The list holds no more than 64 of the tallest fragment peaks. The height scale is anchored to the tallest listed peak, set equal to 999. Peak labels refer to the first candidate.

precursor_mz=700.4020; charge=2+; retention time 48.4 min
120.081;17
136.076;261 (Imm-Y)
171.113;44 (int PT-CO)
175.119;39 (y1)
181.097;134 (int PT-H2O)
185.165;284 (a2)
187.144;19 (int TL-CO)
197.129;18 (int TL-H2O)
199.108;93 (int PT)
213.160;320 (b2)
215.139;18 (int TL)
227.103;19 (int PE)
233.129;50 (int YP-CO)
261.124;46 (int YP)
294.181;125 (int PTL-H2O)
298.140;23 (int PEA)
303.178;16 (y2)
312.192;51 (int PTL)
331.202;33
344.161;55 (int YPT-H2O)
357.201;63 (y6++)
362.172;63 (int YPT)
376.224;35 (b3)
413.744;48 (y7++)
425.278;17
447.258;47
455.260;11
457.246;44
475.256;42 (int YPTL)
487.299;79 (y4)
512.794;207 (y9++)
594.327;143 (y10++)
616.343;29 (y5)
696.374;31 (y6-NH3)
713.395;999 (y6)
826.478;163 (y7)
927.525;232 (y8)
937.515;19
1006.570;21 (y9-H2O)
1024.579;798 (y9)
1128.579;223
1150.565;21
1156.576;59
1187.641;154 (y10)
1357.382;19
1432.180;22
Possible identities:
- LVYPTLPEALQR (99%)
Modified residues: none
Precursor mass error: +1.7 ppm
Matched intensity: 90%
Backbone bonds with an ion: 9 of 11
From protein: N-acetylglucosamine-1-phosphotransferase subunit gamma (GNPTG, Q9UJJ9)
Residues: 175-186
Protein's organism: Homo sapiens

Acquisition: Sample from Homo sapiens. Acquired with HCD fragmentation.